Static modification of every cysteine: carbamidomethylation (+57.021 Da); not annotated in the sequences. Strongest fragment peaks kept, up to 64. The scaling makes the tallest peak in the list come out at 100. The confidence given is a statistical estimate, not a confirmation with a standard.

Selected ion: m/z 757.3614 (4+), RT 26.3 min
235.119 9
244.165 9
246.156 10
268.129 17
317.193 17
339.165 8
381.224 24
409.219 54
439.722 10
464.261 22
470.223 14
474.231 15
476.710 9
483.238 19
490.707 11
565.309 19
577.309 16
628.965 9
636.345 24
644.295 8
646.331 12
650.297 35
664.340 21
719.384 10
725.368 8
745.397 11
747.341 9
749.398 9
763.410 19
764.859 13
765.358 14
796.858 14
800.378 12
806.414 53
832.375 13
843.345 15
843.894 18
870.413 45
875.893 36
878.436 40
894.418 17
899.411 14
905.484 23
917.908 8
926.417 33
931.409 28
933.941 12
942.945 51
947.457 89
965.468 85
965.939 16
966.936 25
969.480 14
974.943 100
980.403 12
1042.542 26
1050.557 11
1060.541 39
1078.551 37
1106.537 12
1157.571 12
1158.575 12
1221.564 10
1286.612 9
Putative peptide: SLAHPASVDSLPTSANQEDHVSM(ox)ATFAAR - 99%
Modified residues: oxidation on M23 | Calculated monoisotopic mass: 3025.4200 Da | Matched intensity: 86% | Source protein: Histidine ammonia-lyase (hutH, B6ERX8) | Neutral mass: 3025.416 Da
Marked peaks:
246.16 → y2
317.19 → y3
464.26 → y4
565.31 → y5
636.35 → y6
870.41 → y8
969.48 → y9
1106.54 → y10
1221.56 → y11
796.86 → y14^2
832.38 → y15^2
875.89 → y16^2
926.42 → y17^2
974.94 → y18^2
650.30 → y18^3
409.22 → b4
577.31 → b6
664.34 → b7
763.41 → b8
878.44 → b9
439.72 → b9^2
965.47 → b10
483.24 → b10^2
1078.55 → b11
719.38 → y7-CH4SO
806.41 → y8-CH4SO
905.48 → y9-CH4SO
1042.54 → y10-CH4SO
1157.57 → y11-CH4SO
1286.61 → y12-CH4SO
764.86 → y14-CH4SO^2
800.38 → y15-CH4SO^2
843.89 → y16-CH4SO^2
894.42 → y17-CH4SO^2
917.91 → y17-NH3^2
942.95 → y18-CH4SO^2
965.94 → y18-H2O^2
646.33 → b7-H2O
745.40 → b8-H2O
947.46 → b10-H2O
474.23 → b10-H2O^2
1060.54 → b11-H2O
244.17 → a3
381.22 → a4
1050.56 → a11
235.12 → int(HP)
470.22 → int(PASVD)
765.36 → y14-CH4SO^2 isotope
1158.58 → y11-CH4SO isotope

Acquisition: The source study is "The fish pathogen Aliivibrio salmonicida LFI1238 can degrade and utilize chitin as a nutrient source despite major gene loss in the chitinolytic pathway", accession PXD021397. Sample organism: Aliivibrio salmonicida LFI1238. Recorded for this sample: strain: LFI1238; medium: minimal medium with 1% beta-chitin as sole carbon source; time: mid-exponential phase. For digestion, trypsin was used. Instrument = Q Exactive; fragmentation = HCD.